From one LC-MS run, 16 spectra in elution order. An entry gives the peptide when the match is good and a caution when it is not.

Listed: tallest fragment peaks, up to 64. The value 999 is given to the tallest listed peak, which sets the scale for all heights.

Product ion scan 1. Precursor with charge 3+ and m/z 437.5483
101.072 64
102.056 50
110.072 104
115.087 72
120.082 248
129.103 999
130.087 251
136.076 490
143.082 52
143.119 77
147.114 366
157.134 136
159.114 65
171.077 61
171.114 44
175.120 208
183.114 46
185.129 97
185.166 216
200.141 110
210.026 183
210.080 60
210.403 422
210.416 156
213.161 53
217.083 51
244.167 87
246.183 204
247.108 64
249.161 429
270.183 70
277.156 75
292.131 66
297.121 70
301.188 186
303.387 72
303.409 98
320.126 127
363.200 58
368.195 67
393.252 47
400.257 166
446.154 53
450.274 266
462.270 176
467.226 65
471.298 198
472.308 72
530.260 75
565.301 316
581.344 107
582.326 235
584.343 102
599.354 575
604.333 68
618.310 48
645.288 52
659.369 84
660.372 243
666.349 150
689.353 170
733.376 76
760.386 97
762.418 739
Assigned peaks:
147.114  y1 +K
246.183  y2 +V
393.252  y3 +F
450.274  y4 +G
565.301  y5 +D
666.349  y6 +T
200.141  b2 +AK
301.188  b3 +T
530.260  b5 +NN(deam)
645.288  b6 +D
129.103  y1-H2O
130.087  y1-NH3
183.114  b2-NH3
320.126  int(DGF)
446.154  int(TNN(deam)D)
120.082  imm. F
Rank 1: AKTNN(deam)DTDGFVK
Certainty: 0.55
Other possibilities: AKTN(deam)NDTDGFVK - 0.40
From protein: Dihydrolipoyl dehydrogenase (Dld, Q9VVL7)
Species: Drosophila melanogaster
Measured neutral mass: 1309.623 Da

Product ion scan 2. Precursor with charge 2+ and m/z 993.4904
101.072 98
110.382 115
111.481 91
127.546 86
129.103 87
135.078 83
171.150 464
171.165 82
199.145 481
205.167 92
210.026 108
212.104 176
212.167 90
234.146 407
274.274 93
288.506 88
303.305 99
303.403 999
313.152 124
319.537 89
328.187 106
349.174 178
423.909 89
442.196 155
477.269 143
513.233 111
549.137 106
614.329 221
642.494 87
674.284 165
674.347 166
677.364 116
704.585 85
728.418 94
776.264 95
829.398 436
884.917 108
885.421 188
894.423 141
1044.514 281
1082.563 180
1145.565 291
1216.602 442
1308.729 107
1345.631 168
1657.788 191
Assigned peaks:
234.146  y2 +SK
349.174  y3 +D
477.269  y4 +K
614.329  y5 +H
1044.514  y9
1145.565  y10 +T
1216.602  y11 +A
1345.631  y12 +E
1657.788  y15 +PNT
829.398  y15(2+)
199.145  b2 +VV
328.187  b3 +E
129.103  y1-H2O
884.917  y16-H2O(2+)
171.150  a2
212.104  int(PN)
313.152  int(PNT)
442.196  int(EPNT)
513.233  int(PNTEA)
885.421  y16-H2O(2+) isotope
Rank 1: VVEPNTEATGMELHKDSK at M+1
Certainty: 0.99
Modified residues: none
Measured neutral mass: 1984.966 Da (M+1 peak)
Residues the ladder does not order: P4-T6, G10-L13, S17-K18

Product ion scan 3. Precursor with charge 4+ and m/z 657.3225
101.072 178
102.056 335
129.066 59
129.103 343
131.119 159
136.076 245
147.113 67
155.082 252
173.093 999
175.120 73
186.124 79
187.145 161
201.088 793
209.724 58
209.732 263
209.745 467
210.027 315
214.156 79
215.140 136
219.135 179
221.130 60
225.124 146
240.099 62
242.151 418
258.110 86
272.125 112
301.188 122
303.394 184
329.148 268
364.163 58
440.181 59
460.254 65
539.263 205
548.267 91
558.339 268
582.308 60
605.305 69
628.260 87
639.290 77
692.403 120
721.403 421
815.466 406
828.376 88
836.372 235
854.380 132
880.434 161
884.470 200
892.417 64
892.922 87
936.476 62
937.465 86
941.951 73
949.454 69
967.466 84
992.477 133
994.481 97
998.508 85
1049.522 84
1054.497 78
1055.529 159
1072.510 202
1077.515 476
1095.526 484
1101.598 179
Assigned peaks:
147.113  y1 +K
301.188  y3 +PG
558.339  y5 +TR
721.403  y6 +Y
884.470  y7 +Y
998.508  y8 +N
1055.529  y9 +G
828.376  y15(2+)
892.417  y16(2+) +K
941.951  y17(2+) +V
992.477  y18(2+) +T
201.088  b2 +AE
272.125  b3 +A
129.103  y1-H2O
186.124  y2-H2O
173.093  a2
329.148  int(AEQ)
101.072  imm. Q
102.056  imm. E
136.076  imm. Y
892.922  y16(2+) isotope
Rank 1: AEAEQITVKDGPDDTGNYYTRPGK at M+1
Certainty: 0.99
Modified residues: none
From protein: Cytochrome c1, heme protein, mitochondrial (Cyt-c1, Q9VRL0)
Species: Drosophila melanogaster
Measured neutral mass: 2625.261 Da (M+1 peak)
Residues the ladder does not order: A1-E2, E4-I6, D10-T15, T20-R21, P22-G23

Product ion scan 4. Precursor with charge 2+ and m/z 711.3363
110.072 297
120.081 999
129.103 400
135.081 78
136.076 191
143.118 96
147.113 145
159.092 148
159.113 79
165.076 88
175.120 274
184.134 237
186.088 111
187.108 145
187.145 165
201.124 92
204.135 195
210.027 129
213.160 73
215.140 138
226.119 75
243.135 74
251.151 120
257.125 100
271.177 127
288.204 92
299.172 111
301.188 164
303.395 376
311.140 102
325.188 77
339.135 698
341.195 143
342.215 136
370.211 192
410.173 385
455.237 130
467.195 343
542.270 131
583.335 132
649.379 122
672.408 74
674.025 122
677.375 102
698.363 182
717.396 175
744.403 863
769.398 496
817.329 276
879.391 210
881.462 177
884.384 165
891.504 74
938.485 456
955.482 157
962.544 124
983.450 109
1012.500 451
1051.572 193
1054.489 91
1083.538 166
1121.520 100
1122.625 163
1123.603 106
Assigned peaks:
147.113  y1 +K
204.135  y2 +G
341.195  y3 +H
455.237  y4 +N
583.335  y5 +K
698.363  y6 +D
769.398  y7 +A
955.482  y8 +W
1012.500  y9 +G
1083.538  y10 +A
542.270  y10(2+)
339.135  b2 +(fo)-YF
410.173  b3 +A
467.195  b4 +G
129.103  y1-H2O
187.108  y2-NH3
311.140  a2
110.072  imm. H
120.081  imm. F
136.076  imm. Y
159.092  imm. W
Rank 1: (fo)-YFAGWADKNHGK
Certainty: 0.90
Modified residues: formylation on the N-terminus
Measured neutral mass: 1420.658 Da
Residues the ladder does not order: Y1-F2

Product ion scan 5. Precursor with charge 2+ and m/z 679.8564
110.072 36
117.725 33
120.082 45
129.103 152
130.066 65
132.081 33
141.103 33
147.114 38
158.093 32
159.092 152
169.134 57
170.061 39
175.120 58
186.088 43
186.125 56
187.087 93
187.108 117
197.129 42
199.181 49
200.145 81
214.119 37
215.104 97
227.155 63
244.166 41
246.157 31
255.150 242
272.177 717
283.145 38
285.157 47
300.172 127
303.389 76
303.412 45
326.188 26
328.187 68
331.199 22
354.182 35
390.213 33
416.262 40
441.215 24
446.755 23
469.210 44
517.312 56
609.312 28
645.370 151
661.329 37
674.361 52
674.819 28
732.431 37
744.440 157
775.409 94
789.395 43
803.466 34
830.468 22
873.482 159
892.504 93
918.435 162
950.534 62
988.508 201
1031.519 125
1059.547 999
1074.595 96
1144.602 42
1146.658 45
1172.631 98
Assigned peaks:
147.114  y1 +K
244.166  y2 +P
331.199  y3 +S
661.329  y6 +SWG
789.395  y7 +Q
918.435  y8 +E
1031.519  y9 +I
1144.602  y10 +I
215.104  b2 +N(deam)V
328.187  b3 +I
129.103  y1-H2O
187.108  a2
159.092  imm. W
Rank 1: N(deam)VIIEQSWGSPK
Certainty: 0.95
Modified residues: deamidation on N1
Measured neutral mass: 1357.698 Da
Residues the ladder does not order: N1-V2, S7-G9

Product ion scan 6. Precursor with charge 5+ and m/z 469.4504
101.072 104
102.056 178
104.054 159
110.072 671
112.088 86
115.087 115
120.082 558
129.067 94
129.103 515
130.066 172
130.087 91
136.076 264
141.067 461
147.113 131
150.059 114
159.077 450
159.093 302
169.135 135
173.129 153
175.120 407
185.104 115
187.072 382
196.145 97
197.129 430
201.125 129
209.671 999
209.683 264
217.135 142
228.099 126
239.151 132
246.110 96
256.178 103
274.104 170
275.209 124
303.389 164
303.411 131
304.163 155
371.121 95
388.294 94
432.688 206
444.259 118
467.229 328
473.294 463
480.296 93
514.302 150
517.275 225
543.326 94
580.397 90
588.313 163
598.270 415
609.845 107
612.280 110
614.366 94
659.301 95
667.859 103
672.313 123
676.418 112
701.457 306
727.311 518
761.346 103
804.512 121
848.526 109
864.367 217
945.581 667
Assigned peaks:
175.120  y1 +R
304.163  y2 +E
467.229  y3 +Y
598.270  y4 +M
727.311  y5 +E
864.367  y6 +H
432.688  y6(2+)
761.346  y11(2+)
659.301  y10-H2O(2+)
480.296  b4-NH3
676.418  b6-NH3
804.512  b7-NH3
101.072  a1
102.056  imm. E
104.054  imm. M
110.072  imm. H
112.088  imm. R-NH3
136.076  imm. Y
159.093  imm. W
Rank 1: QIVRPVKWEQTLHEMYER at M+1
Certainty: 0.90
Modified residues: none
From protein: Probable malonyl-CoA-acyl carrier protein transacylase, mitochondrial (beg, Q8T3L6)
Species: Drosophila melanogaster
Measured neutral mass: 2342.216 Da (M+1 peak)
Residues the ladder does not order: Q1-K7, W8-L12

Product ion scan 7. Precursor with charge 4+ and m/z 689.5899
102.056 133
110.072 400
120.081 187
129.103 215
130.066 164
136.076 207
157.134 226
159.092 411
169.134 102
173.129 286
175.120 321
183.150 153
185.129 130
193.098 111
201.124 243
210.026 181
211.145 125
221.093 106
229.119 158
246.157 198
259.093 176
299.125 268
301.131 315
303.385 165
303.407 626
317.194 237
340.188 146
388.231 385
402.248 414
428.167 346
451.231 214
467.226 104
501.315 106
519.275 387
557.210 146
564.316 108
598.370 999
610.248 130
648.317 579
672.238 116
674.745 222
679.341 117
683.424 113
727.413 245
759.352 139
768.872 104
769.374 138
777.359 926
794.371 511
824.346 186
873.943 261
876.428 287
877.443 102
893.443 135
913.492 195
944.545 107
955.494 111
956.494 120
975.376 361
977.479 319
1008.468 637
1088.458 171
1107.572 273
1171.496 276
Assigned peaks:
175.120  y1 +R
246.157  y2 +A
402.248  y4 +GV
501.315  y5 +V
598.370  y6 +P
727.413  y7 +E
913.492  y8 +W
1107.572  y10 +GH
768.872  y13(2+) +EYH
873.943  y15(2+) +PL
185.129  b2 +AI
451.231  b4 +EH
564.316  b5 +I
679.341  b6 +D
794.371  b7 +D
893.443  b8 +V
1008.468  b9 +D
157.134  a2
340.188  int(PLE)
102.056  imm. E
110.072  imm. H
136.076  imm. Y
159.092  imm. W
769.374  y13(2+) isotope
Rank 1: AIEHIDDVDPLEYHGHWEPVGVAR at M+1
Certainty: 0.99
Modified residues: none
From protein: Carbonic anhydrase 3, isoform A (CAH3, Q9W3C8)
Species: Drosophila melanogaster
Measured neutral mass: 2754.330 Da (M+1 peak)
Residues the ladder does not order: A1-I2, E3-H4, P10-L11, E12-H14, G15-H16, G21-V22

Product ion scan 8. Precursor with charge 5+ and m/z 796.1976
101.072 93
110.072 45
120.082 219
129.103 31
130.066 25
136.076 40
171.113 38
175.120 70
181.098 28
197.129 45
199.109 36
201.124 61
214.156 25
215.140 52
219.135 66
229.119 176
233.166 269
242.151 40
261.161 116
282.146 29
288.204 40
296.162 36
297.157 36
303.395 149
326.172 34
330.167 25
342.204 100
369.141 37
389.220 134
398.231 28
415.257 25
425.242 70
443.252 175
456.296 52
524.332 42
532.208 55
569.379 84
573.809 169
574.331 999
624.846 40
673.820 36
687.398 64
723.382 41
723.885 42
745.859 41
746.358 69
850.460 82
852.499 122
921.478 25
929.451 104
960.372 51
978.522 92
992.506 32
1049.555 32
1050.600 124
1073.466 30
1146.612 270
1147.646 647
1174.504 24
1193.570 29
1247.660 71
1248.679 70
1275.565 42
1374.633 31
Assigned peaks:
175.120  y1 +R
288.204  y2 +L
524.332  y4 +HV
687.398  y5 +Y
850.460  y6 +Y
978.522  y7 +Q
1049.555  y8 +A
1146.612  y9 +P
573.809  y9(2+)
1247.660  y10 +T
723.382  y12(2+) +PT
261.161  b2 +FL
389.220  b3 +Q
233.166  a2
297.157  int(PAQ)
101.072  imm. Q
110.072  imm. H
120.082  imm. F
136.076  imm. Y
723.885  y12(2+) isotope
Rank 1: FLQLC(cam)DSKETSADGDSVNVHIVNPTTPAQYYHVLR at M+2
Certainty: 0.80
Other possibilities: FLQLC(cam)DSKETSADGDSVN(deam)VHIVNPTTPAQYYHVLR at M+1 - 0.05
From protein: Probable 2-oxoadipate dehydrogenase complex component E1 homolog (Oadh, Q9VA02)
Species: Drosophila melanogaster
Measured neutral mass: 3975.952 Da (M+2 peak)

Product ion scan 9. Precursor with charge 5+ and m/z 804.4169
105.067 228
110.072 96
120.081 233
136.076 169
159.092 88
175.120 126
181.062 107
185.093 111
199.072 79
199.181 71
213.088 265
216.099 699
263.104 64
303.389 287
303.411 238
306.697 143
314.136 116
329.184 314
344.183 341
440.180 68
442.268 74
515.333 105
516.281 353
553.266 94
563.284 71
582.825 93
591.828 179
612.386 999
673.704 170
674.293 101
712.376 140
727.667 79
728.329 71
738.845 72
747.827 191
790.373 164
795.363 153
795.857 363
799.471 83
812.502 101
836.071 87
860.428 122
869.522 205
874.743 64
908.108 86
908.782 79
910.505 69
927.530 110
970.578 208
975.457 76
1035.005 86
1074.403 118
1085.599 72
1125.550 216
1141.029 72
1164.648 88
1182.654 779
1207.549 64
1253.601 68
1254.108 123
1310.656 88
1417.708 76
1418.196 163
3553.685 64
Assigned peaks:
175.120  y1 +R
515.333  y4 +NLI
612.386  y5 +P
306.697  y5(2+)
812.502  y7 +SL
869.522  y8 +G
970.578  y9 +T
1085.599  y10 +D
1182.654  y11 +P
591.828  y11(2+)
216.099  b2 +SQ
329.184  b3 +L
442.268  b4 +L
874.743  b25(3+)
1417.708  b27(2+) +VL
1164.648  y11-H2O
582.825  y11-H2O(2+)
199.072  b2-NH3
185.093  int(PD-CO)
213.088  int(PD)
314.136  int(PDT)
110.072  imm. H
120.081  imm. F
136.076  imm. Y
Rank 1: SQLLTGQAGHSSGMYGLHQGVHNFNVLPDTGSLPNLIR at M+2
Certainty: 0.75
Other possibilities: SQLLTGQAGHSSGMYGLHQGVHNFN(deam)VLPDTGSLPNLIR at M+1 - 0.05
Measured neutral mass: 4017.048 Da (M+2 peak)

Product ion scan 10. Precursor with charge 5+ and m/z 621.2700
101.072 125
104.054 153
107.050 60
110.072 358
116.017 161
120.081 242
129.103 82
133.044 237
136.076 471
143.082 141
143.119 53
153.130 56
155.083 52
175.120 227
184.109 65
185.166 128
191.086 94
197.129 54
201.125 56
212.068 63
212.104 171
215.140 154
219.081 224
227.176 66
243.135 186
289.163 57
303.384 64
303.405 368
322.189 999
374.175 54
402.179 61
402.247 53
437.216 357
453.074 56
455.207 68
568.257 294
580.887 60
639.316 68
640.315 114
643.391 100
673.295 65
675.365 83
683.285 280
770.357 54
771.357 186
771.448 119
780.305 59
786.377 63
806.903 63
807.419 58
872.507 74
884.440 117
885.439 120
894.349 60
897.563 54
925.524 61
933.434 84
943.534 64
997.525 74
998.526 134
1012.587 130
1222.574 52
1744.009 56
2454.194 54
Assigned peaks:
175.120  y1 +R
322.189  y2 +F
437.216  y3 +D
568.257  y4 +M
683.285  y5 +D
219.081  b2 +SM
455.207  b4 +VH
1222.574  b11
933.434  b16(2+)
780.305  y6-NH3
894.349  y7-NH3
807.419  b8-H2O
191.086  a2
197.129  int(LT-H2O)
215.140  int(LT)
374.175  int(EMI)
104.054  imm. M
110.072  imm. H
120.081  imm. F
133.044  imm. C(cam)
136.076  imm. Y
Rank 1: SMVHGVLTHEMIHMFDYC(cam)NNDMDFR at M+3
Certainty: 0.75
Other possibilities: SMVHGVLTHEMIHMFDYC(cam)NN(deam)DMDFR at M+2 - 0.05; SMVHGVLTHEMIHMFDYC(cam)N(deam)NDMDFR at M+2 - 0.05
From protein: Mitochondrial inner membrane protease ATP23 (Dmel\CG5131, Q9VJD0)
Species: Drosophila melanogaster
Measured neutral mass: 3101.314 Da (M+3 peak)

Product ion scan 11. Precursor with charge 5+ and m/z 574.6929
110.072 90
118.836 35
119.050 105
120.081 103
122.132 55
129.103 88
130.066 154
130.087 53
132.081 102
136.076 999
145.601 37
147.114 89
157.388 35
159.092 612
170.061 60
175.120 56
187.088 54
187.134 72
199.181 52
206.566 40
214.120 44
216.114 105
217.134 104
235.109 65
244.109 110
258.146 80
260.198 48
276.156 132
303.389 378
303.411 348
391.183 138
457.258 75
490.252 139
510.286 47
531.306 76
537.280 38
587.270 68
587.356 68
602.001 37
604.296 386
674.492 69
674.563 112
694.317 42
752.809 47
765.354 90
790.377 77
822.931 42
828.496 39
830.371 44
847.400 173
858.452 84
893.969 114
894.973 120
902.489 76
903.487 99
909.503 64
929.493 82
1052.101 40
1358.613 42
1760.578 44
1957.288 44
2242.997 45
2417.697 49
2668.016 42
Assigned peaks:
147.114  y1 +K
276.156  y2 +E
391.183  y3 +D
490.252  y4 +V
604.296  y5 +N
790.377  y6 +W
847.400  y7 +G
510.286  b4
909.503  b8
822.931  b15(2+)
858.452  b16(2+) +A
893.969  b17(2+) +A
929.493  b18(2+) +A
129.103  y1-H2O
130.087  y1-NH3
258.146  y2-H2O
187.088  y3-H2O(2+)
587.270  y5-NH3
830.371  y7-NH3
531.306  b10-H2O(2+)
214.120  int(NV)
216.114  int(GW-CO)
235.109  int(AY)
244.109  int(GW)
110.072  imm. H
136.076  imm. Y
159.092  imm. W
Rank 1: KLMHQASLLGEAVHEAAAYGWNVDEK at M+2
Certainty: 0.99
Modified residues: none
From protein: Thioredoxin reductase 1, mitochondrial (Trxr1, P91938)
Species: Drosophila melanogaster
Measured neutral mass: 2868.428 Da (M+2 peak)
Residues the ladder does not order: K1-H4, Q5-L8, L9-E15

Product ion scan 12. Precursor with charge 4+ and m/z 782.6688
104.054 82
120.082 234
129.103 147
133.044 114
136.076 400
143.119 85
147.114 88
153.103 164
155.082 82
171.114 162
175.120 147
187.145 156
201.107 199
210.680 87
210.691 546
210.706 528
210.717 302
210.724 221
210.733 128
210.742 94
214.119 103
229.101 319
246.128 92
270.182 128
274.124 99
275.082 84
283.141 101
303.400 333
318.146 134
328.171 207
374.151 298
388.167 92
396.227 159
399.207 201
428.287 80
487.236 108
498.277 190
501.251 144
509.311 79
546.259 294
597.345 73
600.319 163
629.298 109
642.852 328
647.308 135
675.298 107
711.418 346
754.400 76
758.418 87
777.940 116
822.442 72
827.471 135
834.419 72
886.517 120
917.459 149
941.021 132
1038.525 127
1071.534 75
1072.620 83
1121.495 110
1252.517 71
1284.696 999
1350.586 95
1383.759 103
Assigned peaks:
175.120  y1 +R
758.418  y6
886.517  y7 +K
1072.620  y9 +SV
1284.696  y11 +PD
642.852  y11(2+)
1383.759  y12 +V
941.021  y17(2+)
214.119  b2 +VN
374.151  b3 +C(cam)
487.236  b4 +I
600.319  b5 +L
754.400  b7 +PG
917.459  b8 +Y
270.182  int(VAV)
318.146  int(PGY)
328.171  int(PMV)
388.167  int(NC(cam)I)
399.207  int(PMVA)
498.277  int(PMVAV)
501.251  int(NC(cam)IL)
546.259  int(PGYID)
597.345  int(PMVAVV)
647.308  int(PGYIDT)
104.054  imm. M
133.044  imm. C(cam)
136.076  imm. Y
Rank 1: VNC(cam)ILPGYIDTPMVAVVPDSVKQEVVQR at M+1
Certainty: 0.90
Modified residues: carbamidomethylation on C3
Measured neutral mass: 3126.646 Da (M+1 peak)
Residues the ladder does not order: V1-N2, P6-G7, I9-T11, P12-V16, P18-D19, S20-V21, Q23-Q27

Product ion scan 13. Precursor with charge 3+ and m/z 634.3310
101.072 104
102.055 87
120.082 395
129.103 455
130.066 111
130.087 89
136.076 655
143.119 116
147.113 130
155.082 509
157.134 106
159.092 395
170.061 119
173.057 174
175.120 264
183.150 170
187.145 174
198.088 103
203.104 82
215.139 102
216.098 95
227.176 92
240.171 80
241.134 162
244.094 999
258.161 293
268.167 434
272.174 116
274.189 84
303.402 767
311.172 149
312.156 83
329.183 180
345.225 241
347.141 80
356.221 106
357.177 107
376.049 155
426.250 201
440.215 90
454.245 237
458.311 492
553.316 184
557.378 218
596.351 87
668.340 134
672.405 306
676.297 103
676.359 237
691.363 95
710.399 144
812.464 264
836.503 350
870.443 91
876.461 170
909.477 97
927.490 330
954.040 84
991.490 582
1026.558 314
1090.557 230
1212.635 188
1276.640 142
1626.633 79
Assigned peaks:
175.120  y1 +R
274.189  y2 +V
345.225  y3 +A
458.311  y4 +L
557.378  y5 +V
672.405  y6 +D
876.461  y8 +GM(ox)
991.490  y9 +D
1090.557  y10 +V
1276.640  y11 +W
173.057  b2 +GD
244.094  b3 +A
357.177  b4 +L
909.477  b9
812.464  y8-CH4SO
927.490  y9-CH4SO
1026.558  y10-CH4SO
1212.635  y11-CH4SO
216.098  a3
329.183  a4
268.167  int(LPG)
454.245  int(PGIW)
553.316  int(PGIWV)
668.340  int(PGIWVD)
159.092  imm. W
Rank 1: GDALPGIWVDGM(ox)DVLAVR at M+1
Certainty: 0.99
Modified residues: oxidation on M12
Measured neutral mass: 1899.971 Da (M+1 peak)
Residues the ladder does not order: G1-D2, P5-I7, G11-M12

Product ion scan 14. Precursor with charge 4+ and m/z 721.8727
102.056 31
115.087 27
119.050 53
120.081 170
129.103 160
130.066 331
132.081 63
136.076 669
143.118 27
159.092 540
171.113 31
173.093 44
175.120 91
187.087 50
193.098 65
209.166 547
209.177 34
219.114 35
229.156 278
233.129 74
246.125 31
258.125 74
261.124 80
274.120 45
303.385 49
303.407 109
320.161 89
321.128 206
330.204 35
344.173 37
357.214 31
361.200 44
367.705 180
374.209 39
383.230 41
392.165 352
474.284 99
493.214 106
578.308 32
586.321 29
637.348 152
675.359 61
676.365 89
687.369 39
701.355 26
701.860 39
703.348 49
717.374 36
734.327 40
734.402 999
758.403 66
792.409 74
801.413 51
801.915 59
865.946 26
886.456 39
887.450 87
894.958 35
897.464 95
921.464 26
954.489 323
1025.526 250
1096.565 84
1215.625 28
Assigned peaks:
175.120  y1 +R
361.200  y2 +W
474.284  y3 +I
637.348  y4 +Y
734.402  y5 +P
367.705  y5(2+)
897.464  y6 +Y
954.489  y7 +G
1025.526  y8 +A
1096.565  y9 +A
357.214  b3 +KVE
586.321  b5 +QT
687.369  b6 +T
758.403  b7 +A
887.450  b8 +E
1215.625  b11 +KEA
701.355  b12(2+) +W
801.413  b14(2+) +LS
344.173  y2-NH3
792.409  b14-H2O(2+)
921.464  b16-NH3(2+)
173.093  int(TA)
233.129  int(YP-CO)
246.125  int(SW-CO)
258.125  int(AW)
261.124  int(YP)
274.120  int(SW)
374.209  int(PYI)
102.056  imm. E
136.076  imm. Y
159.092  imm. W
701.860  b12(2+) isotope
801.915  b14(2+) isotope
Rank 1: KVEQTTAEKEAWLSWAAGYPYIWR at M+1
Certainty: 0.99
Modified residues: none
From protein: GH17623p (CG3364, Q7K332)
Species: Drosophila melanogaster
Measured neutral mass: 2883.462 Da (M+1 peak)
Residues the ladder does not order: K1-E3, Q4-T5, K9-A11, L13-S14

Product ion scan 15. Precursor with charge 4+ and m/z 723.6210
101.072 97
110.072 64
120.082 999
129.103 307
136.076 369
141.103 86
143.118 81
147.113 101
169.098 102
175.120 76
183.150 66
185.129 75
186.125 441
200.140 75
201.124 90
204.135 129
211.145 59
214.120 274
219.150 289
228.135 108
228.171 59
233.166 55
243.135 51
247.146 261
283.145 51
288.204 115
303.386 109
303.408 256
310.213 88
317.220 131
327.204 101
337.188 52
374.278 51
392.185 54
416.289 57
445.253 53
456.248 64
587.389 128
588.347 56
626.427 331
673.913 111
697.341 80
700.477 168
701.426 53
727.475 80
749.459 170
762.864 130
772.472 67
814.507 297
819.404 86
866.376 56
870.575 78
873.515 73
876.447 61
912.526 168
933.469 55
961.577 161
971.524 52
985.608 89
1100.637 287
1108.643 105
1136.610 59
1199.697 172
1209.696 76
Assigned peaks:
147.113  y1 +K
204.135  y2 +G
317.220  y3 +L
416.289  y4 +V
626.427  y6 +PL
727.475  y7 +T
814.507  y8 +S
961.577  y9 +F
1108.643  y10 +F
1209.696  y11 +T
214.120  b2 +NV
327.204  b3 +I
456.248  b4 +E
866.376  b7 +C(cam)SY
129.103  y1-H2O
186.125  a2
183.150  int(PL-CO)
200.140  int(VQ-CO)
201.124  int(TV)
211.145  int(PL)
228.135  int(VQ)
243.135  int(IE)
310.213  int(PLV)
101.072  imm. Q
120.082  imm. F
136.076  imm. Y
Rank 1: NVIEC(cam)SYVQSTVTEATFFSTPLVLGK at M+1
Certainty: 0.80
Other possibilities: NVIEC(cam)SYVQ(deam)STVTEATFFSTPLVLGK - 0.15
From protein: Malate dehydrogenase, mitochondrial (Mdh2, Q9VEB1)
Species: Drosophila melanogaster
Measured neutral mass: 2890.455 Da (M+1 peak)

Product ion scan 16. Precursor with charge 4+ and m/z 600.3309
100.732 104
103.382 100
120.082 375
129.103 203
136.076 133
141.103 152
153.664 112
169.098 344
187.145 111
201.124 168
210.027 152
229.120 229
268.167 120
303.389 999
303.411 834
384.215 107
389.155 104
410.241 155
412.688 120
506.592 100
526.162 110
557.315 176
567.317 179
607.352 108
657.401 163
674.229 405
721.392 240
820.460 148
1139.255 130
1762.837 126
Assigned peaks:
607.352  y5
721.392  y6 +N
820.460  y7 +V
229.120  b2 +ID
567.317  b6
129.103  y1-H2O
657.401  y6-CH4SO
201.124  a2
268.167  int(PAV)
410.241  int(PAVAA)
557.315  int(PAVAAF)
120.082  imm. F
Rank 1: IDPAVAAFVDIHNTLVNSLM(ox)IK at M+1
Certainty: 0.60
Measured neutral mass: 2397.294 Da (M+1 peak)

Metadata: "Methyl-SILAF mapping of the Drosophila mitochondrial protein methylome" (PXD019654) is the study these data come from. Material from Drosophila melanogaster was analysed. The study maps mitochondrial protein methylation in Drosophila larvae using stable isotope labelling of amino acids in flies (methyl-SILAF) on holidic food. These runs appear to test whether folate species contribute methyl groups to proteins: larvae were fed heavy-labelled serine and total lysates were compared with a background run. Proteolytic enzyme: trypsin. Frag. method: HCD.